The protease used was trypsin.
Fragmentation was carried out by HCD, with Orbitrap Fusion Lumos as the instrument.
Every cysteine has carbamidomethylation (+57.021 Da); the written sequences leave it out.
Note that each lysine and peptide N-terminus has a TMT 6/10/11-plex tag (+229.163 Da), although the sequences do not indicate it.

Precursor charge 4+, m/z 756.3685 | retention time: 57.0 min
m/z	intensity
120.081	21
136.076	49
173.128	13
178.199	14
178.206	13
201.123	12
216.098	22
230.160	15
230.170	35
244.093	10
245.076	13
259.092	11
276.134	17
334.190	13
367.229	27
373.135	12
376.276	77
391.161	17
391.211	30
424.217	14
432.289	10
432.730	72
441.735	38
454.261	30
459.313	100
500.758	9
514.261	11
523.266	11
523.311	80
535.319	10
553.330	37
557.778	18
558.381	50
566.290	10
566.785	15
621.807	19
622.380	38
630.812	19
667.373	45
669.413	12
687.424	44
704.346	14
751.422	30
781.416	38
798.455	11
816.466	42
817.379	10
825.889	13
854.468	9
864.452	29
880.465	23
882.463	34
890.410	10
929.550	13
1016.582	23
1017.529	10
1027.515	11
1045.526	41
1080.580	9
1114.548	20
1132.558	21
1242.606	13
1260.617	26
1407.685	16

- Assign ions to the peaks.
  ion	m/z
y1	376.276
y2	523.311
y3	622.380
y4	751.422
y5	880.465
y7	1080.580
b1	367.229
b2	454.261
b3	553.330
b4	667.373
b4++	334.190
b5	781.416
b5++	391.211
b6	882.463
b6++	441.735
b7	1045.526
b7++	523.266
b8	1132.558
b8++	566.785
b9	1260.617
b9++	630.812
b10	1407.685
b10++	704.346
b12++	825.889
b13++	890.410
y2-CH4SO	459.313
y3-CH4SO	558.381
y4-CH4SO	687.424
y5-CH4SO	816.466
y6-CH4SO	929.550
y7-CH4SO	1016.582
b3-H2O	535.319
b6-H2O	864.452
b6-H2O++	432.730
b7-H2O	1027.515
b7-H2O++	514.261
b8-H2O	1114.548
b8-H2O++	557.778
b9-H2O	1242.606
b9-H2O++	621.807
b12-NH3++	817.379
a6	854.468
a7	1017.529
int. SL-CO	173.128
int. SL	201.123
int. NT	216.098
int. QD	244.093
int. DE	245.076
int. EE	259.092
int. QF	276.134
int. QDE	373.135
int. FQD	391.161
immonium F	120.081
immonium Y	136.076
intact tag	230.170

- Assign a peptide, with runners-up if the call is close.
  HSVNNTYSQFQDEYSLEEVM[Oxidation]K
Match probability: 99%
Not ruled out: none in contention

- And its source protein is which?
  Sterol carrier protein 2 (Scp2, P32020), residues 191 to 211.

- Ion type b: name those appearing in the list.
  b1, b2, b3, b4, b5, b6, b7, b8, b9, b10, b12 and b13.